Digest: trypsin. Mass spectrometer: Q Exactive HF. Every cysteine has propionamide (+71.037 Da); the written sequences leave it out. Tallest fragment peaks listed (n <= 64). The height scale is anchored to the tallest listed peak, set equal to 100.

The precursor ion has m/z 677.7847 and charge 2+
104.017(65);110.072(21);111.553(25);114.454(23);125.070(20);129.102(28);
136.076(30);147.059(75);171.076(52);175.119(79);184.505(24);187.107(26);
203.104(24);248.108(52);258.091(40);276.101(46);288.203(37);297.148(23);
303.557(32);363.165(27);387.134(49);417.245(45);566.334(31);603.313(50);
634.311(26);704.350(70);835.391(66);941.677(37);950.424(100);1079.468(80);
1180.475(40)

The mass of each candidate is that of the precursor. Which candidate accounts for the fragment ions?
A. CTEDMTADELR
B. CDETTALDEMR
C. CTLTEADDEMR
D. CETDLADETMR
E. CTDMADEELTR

A; CTEDMTADELR. b and y ion matches: 9 for A, 2 for B, 3 for C, 3 for D and 3 for E.

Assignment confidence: confident, 99%
Labelled peaks: a1 at 147.059, y1 at 175.119, a2 at 248.108, b2-H2O at 258.091, b2 at 276.101, y2 at 288.203, b3-H2O at 387.134, y3 at 417.245, y5 at 603.313, y6 at 704.350, y7 at 835.391, y8 at 950.424, y9 at 1079.468